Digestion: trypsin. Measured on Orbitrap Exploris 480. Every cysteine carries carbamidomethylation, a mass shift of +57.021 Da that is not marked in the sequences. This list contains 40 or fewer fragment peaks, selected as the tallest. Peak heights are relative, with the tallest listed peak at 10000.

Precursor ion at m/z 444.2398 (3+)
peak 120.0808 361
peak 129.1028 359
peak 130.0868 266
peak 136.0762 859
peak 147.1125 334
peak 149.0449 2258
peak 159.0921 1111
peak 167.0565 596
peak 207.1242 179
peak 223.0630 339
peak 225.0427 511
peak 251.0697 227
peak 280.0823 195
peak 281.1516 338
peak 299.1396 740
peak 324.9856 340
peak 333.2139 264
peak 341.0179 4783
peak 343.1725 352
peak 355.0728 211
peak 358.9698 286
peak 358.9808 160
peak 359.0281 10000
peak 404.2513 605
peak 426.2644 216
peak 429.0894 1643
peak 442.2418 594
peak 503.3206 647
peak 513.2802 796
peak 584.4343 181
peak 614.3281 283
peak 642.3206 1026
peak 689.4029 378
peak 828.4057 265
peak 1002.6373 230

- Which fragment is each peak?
  y1 +K 147.1125, y3 +SV 333.2139, y4 +A 404.2513, y5 +V 503.3206, y6 +W 689.4029, b3 +RGE 343.1725, b4 +V 442.2418, b5 +A 513.2802, b6 +E 642.3206, b7 +W 828.4057, y1-H2O 129.1028, y1-NH3 130.0868, a6 614.3281, imm. W 159.0921

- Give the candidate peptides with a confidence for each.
  RGEVAEWVASVK, probability 99%

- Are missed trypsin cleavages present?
  No cut occurred after R1, so the count is 1.

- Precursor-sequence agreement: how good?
  theoretical_mz=444.2420; error=-4.9 ppm.